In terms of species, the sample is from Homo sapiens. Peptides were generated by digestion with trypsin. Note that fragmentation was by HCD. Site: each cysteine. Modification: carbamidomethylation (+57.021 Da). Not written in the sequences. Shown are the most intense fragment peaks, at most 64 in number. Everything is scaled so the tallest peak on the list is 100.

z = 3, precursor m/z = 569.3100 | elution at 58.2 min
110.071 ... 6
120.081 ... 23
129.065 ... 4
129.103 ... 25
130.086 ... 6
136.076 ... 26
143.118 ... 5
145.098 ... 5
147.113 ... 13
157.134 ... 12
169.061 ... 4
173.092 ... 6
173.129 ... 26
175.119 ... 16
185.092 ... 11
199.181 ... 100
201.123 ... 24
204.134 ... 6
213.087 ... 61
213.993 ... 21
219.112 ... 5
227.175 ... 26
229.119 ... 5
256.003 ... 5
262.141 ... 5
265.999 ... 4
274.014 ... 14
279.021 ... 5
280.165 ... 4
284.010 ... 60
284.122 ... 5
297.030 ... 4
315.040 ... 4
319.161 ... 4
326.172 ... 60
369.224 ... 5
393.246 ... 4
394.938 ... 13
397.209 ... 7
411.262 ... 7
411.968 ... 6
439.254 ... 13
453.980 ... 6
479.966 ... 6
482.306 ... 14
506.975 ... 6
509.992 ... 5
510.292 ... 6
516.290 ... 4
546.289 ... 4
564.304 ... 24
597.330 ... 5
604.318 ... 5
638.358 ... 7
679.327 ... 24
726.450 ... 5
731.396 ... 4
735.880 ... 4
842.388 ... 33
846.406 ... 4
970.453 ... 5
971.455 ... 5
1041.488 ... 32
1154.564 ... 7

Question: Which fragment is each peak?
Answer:
- 147.11: y1
- 262.14: y2
- 564.30: y5
- 679.33: y6
- 842.39: y7
- 970.45: y8
- 1041.49: y9
- 1154.56: y10
- 227.18: b2
- 439.25: b4
- 129.10: y1-H2O
- 130.09: y1-NH3
- 546.29: y5-H2O
- 199.18: a2
- 411.26: a4
- 326.17: int LPD
- 510.29: int PDLLA
- 136.08: Y immonium
- 971.46: y8 iso1

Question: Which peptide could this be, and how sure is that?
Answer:
- ILPDLLAQYDSSKDK (high, 90%)

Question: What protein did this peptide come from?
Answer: Transport and Golgi organization protein 6 homolog (TANGO6, Q9C0B7), residues 913 to 927.

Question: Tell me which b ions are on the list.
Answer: b2 and b4.